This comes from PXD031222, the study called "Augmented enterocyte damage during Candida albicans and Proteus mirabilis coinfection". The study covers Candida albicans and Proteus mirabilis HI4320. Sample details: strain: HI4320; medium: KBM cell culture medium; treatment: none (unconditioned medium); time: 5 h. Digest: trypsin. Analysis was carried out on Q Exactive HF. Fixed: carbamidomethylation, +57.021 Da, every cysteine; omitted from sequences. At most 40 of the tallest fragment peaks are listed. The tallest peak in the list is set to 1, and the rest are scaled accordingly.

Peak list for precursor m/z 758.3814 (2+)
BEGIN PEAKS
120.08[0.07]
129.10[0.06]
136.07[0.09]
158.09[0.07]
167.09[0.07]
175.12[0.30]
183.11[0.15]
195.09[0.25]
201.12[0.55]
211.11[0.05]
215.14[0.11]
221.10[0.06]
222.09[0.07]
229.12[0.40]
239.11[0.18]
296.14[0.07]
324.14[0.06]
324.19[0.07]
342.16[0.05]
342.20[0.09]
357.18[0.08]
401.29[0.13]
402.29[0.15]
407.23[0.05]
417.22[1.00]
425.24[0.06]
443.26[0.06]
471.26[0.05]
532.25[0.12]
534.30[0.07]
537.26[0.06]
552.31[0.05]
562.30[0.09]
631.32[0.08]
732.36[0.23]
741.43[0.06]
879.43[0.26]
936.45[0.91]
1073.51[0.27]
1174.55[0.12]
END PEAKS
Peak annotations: {"y1": 175.12, "y4": 417.22, "y5": 532.25, "y6": 631.32, "y7": 732.36, "y8": 879.43, "y9": 936.45, "y10": 1073.51, "y10^2+": 537.26, "y11": 1174.55, "b2": 229.12, "b3": 342.20, "y1-17": 158.09, "b2-18": 211.11, "b3-18": 324.19, "b4-18": 425.24, "b5-18": 562.30, "a2": 201.12, "int(HG-28)": 167.09, "int(HG)": 195.09, "int(LT)": 215.14, "int(TH-18)": 221.10, "int(TH)": 239.11, "int(THG)": 296.14, "int(HGF)": 342.16, "imm. F": 120.08}
Peptide: EVLTHGFTVDGQGR, 0.99
Modified residues: none
Molecular formula: C65H102N20O22
Calculated mass: 1514.7478 Da
Precursor mass error: +0.3 ppm
Share of listed intensity explained: 83%
Bond coverage: 10 of 13
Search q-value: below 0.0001
Protein: Isoleucine--tRNA ligase (ileS, B4F2T5)
Protein positions: 587-600